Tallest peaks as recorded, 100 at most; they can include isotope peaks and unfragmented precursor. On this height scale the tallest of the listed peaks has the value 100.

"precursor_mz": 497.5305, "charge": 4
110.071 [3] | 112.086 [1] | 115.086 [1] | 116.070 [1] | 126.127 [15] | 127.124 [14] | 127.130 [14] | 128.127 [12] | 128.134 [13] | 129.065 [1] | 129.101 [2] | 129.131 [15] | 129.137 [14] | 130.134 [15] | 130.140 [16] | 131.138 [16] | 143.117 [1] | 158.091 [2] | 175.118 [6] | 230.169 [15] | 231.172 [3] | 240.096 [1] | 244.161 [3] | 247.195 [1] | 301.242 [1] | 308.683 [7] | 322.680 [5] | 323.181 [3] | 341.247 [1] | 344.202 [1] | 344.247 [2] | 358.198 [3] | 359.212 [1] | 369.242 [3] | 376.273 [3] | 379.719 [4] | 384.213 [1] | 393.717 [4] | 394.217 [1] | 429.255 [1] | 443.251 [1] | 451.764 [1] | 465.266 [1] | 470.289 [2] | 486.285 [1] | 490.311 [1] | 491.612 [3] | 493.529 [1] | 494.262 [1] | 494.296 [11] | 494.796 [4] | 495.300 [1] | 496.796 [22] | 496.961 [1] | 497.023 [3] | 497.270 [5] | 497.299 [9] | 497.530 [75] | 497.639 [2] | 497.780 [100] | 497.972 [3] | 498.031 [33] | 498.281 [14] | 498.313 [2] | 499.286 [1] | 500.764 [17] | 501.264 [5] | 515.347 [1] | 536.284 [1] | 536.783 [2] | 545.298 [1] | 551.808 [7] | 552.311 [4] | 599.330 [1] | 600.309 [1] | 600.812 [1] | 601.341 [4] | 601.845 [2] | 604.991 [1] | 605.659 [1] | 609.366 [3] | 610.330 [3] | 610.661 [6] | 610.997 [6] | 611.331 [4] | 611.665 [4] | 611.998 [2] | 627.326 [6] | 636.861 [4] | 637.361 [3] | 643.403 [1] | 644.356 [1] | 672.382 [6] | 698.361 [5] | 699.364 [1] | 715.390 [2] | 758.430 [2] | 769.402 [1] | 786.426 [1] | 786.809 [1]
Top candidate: [+229.1629]-REEAAVDAQQQK[+229.1629]R
Probability correct: 99%
Modifications: a TMT 6/10/11-plex tag on the N-terminus and a TMT 6/10/11-plex tag on K12
Chemical formula: C77[13C]8H145N25[15N]2O27
Intensity explained: 79%
Bond coverage: 8 of 12
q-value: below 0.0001
Neutral mass: 1986.093 Da
Labelled peaks:
y1: 175.118
y6(2+): 494.296
y7(2+): 551.808
y8(2+): 601.341
y9(2+): 636.861
y10(2+): 672.382
b3: 644.356
b3(2+): 322.680
b4: 715.390
b4(2+): 358.198
b5: 786.426
b5(2+): 393.717
b6(2+): 443.251
b7(2+): 500.764
b8(2+): 536.284
b9(2+): 600.309
y1-NH3: 158.091
y2-NH3: 515.347
y3-NH3: 643.403
b3-NH3: 627.326
b4-NH3: 698.361
b5-NH3: 769.402
a5: 758.430
precursor(4+): 497.530
R-NH3 immonium: 112.086
whole tag: 230.169
reporter ion: 126.127
reporter ion: 127.124
reporter ion: 127.130
reporter ion: 128.127
reporter ion: 128.134
reporter ion: 129.131
reporter ion: 129.137
reporter ion: 130.134
reporter ion: 130.140
reporter ion: 131.138
whole tag+i: 231.172
b3(2+)+i: 323.181
b5(2+)+i: 394.217
y6(2+)+i: 494.796
y6(2+)+2i: 495.300
precursor(4+)+i: 497.780
precursor(4+)+2i: 498.031
precursor(4+)+3i: 498.281
b7(2+)+i: 501.264
y7(2+)+i: 552.311
b9(2+)+i: 600.812
y8(2+)+i: 601.845
y9(2+)+i: 637.361
b4-NH3+i: 699.364

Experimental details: Species in the dataset: Mus musculus and Rattus norvegicus. Protein cleavage by trypsin. Instrument used: Q Exactive HF.